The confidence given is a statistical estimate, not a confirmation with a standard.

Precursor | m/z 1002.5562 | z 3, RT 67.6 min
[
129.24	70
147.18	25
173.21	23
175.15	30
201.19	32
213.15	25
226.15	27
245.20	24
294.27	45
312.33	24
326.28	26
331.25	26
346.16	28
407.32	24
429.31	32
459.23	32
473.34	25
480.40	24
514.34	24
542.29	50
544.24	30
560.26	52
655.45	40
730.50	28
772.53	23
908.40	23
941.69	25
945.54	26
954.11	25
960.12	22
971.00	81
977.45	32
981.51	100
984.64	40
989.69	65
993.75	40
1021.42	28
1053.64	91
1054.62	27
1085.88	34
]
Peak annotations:
147.18  y1
294.27  y2
407.32  y3
544.24  y4
730.50  y5
1053.64  y8
201.19  b2
459.23  b4
560.26  b5
772.53  b7
977.45  b18++
954.11  b25+++
129.24  y1-H2O
542.29  b5-H2O
173.21  a2
1054.62  y8 iso1
Peptide matches:
#1 LSEETIVKPKPM(+15.99)VEIGGKPILWHIM(+15.99)K [strong]
Precursor error: -0.9 ppm
Bonds covered: 10 of 25
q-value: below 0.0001

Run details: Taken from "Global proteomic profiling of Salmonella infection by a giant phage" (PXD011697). The proteins underwent trypsin digestion. The instrument used was Orbitrap Fusion Lumos. Fragments were measured at unit resolution, so match them within 0.5 m/z.